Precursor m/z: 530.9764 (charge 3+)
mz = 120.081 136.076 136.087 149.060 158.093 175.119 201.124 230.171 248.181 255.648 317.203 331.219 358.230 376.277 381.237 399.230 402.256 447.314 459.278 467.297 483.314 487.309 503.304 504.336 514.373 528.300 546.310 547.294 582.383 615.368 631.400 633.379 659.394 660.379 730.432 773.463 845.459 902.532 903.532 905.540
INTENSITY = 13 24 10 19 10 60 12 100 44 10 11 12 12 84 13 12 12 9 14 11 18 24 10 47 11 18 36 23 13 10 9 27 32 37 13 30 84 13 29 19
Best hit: (tmt)-QTSLADLEQK(tmt)
Chance of being right: 0.99
PTMs: a TMT 6/10/11-plex tag on the N-terminus and a TMT 6/10/11-plex tag on K10
Molecular formula: C63[13C]8H121N15[15N]2O23
Calculated monoisotopic mass: 1589.9030 Da
Backbone bonds with an ion: 9 of 9
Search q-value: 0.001
From protein: Protein bassoon (Bsn, O88737)
Protein positions: 3156-3165
Organism: Mus musculus
Observed mass: 1589.907 Da
Residues the ladder does not order: none
Marked peaks:
m/z 376.28: y1 +K(tmt)
m/z 504.34: y2 +Q
m/z 633.38: y3 +E
m/z 358.23: b1 +(tmt)-Q
m/z 459.28: b2 +T
m/z 546.31: b3 +S
m/z 659.39: b4 +L
m/z 730.43: b5 +A
m/z 845.46: b6 +D
m/z 487.31: y2-NH3
m/z 615.37: y3-H2O
m/z 528.30: b3-H2O
m/z 631.40: a4
m/z 201.12: internal-SL
m/z 230.17: tag ion

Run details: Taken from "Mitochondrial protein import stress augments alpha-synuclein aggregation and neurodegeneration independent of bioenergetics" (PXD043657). Species sampled: Mus musculus. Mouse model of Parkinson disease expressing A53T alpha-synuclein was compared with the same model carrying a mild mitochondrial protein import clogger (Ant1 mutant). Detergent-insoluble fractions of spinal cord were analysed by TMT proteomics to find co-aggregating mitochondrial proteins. Recorded for this sample: material: spinal cord, Triton X-100 insoluble fraction; extract: 0.5% Triton X-100 insoluble fraction. For digestion, trypsin was used. Mass spectrometer used: Orbitrap Fusion Lumos.